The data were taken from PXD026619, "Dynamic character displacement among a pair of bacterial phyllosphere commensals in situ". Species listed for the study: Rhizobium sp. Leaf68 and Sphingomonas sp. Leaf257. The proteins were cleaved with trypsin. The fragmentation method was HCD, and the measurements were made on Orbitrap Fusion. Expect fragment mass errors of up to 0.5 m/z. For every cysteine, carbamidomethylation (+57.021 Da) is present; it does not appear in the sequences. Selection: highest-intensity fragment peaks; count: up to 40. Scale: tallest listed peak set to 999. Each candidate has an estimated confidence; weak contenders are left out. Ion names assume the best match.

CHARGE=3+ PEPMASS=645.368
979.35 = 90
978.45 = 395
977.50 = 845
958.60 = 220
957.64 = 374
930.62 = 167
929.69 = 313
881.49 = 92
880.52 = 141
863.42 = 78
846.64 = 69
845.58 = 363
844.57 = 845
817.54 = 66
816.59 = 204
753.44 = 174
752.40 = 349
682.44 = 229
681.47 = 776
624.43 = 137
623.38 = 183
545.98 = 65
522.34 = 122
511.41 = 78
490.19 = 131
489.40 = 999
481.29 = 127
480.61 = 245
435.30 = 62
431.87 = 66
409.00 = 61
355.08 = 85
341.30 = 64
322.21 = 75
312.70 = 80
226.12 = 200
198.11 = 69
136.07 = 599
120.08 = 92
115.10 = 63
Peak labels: 489.40 (y8++) | 844.57 (b8) | 977.50 (y8) | 681.47 (b7) | 136.07 (imm(Y)) | 978.45 (y8 M+1) | 957.64 (b9) | 845.58 (b8 M+1) | 752.40 (y6) | 682.44 (b7 M+1) | 958.60 (b9 M+1) | 623.38 (y5) | 753.44 (y6 M+1) | 880.52 (y7) | 522.34 (y4) | 120.08 (imm(F)) | 881.49 (y7 M+1) | 863.42 (y7-NH3) | 511.41 (b5) | 322.21 (y2) | 545.98 (y9++) | 341.30 (b3) | 435.30 (y3)
Peptide: RAILGLGYLPQETSIFR
Match confidence: 0.99
Molecular formula: C89H144N24O24 | Order not fixed by the main ion series: R1-I3, L4-G5, L6-G7, F16-R17